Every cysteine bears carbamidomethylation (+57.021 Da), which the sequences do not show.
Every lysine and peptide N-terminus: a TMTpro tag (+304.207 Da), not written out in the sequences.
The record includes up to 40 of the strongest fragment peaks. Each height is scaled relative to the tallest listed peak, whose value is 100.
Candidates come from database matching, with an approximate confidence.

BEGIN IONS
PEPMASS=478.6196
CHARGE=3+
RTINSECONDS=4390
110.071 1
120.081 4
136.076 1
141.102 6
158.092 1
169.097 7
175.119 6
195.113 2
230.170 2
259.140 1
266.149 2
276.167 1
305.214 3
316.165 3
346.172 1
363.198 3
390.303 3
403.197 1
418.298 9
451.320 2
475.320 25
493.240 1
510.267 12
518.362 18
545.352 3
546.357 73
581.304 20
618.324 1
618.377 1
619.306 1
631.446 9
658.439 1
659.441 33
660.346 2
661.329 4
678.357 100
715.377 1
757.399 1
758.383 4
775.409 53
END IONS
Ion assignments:
175.119	y1 +R
276.167	y2 +T
363.198	y3 +S
510.267	y4 +F
581.304	y5 +A
678.357	y6 +P
775.409	y7 +P
418.298	b1 +L
475.320	b2 +G
546.357	b3 +A
659.441	b4 +L
158.092	y1-NH3
259.140	y2-NH3
346.172	y3-NH3
493.240	y4-NH3
660.346	y6-H2O
661.329	y6-NH3
757.399	y7-H2O
758.383	y7-NH3
390.303	a1
518.362	a3
631.446	a4
141.102	int. PA-CO
169.097	int. PA
195.113	int. PP
266.149	int. PPA
316.165	int. PAF
403.197	int. PAFS
120.081	imm F
305.214	tag ion
Sequence: LGALPPAFSTR
Match probability: 0.99
Mods: only the fixed ones
Formula: C60[13C]7H109N15[15N]2O17
Monoisotopic mass: 1432.8363 Da
Mass error: +0.5 ppm
Intensity explained: 96%
Bonds covered: 10 of 10
Measured neutral mass: 1432.837 Da

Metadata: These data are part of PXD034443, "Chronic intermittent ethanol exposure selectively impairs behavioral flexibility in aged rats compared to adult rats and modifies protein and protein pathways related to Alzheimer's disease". Sample organism: Rattus norvegicus. The proteins underwent trypsin digestion. Spectrometer: Q Exactive HF.